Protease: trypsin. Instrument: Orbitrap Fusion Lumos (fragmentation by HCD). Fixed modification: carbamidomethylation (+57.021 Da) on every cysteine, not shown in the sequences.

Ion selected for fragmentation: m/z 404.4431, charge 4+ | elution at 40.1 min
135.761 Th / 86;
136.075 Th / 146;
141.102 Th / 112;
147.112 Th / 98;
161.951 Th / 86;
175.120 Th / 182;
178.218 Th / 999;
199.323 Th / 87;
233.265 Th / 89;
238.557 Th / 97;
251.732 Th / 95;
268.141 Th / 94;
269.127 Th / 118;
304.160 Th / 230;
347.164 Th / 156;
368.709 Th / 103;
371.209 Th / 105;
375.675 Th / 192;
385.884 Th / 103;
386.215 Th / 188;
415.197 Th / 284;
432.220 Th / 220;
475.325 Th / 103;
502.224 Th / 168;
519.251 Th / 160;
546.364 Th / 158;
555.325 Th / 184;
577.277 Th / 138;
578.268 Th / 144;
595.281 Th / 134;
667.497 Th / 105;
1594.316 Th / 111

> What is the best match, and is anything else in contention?
ERYEK[GG]EFSQER - 0.99

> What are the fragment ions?
136.075  immonium Y
175.120  y1
268.141  b2-H2O
269.127  b2-NH3
304.160  y2
415.197  y3-NH3
432.220  y3
502.224  y4-NH3
519.251  y4
578.268  b4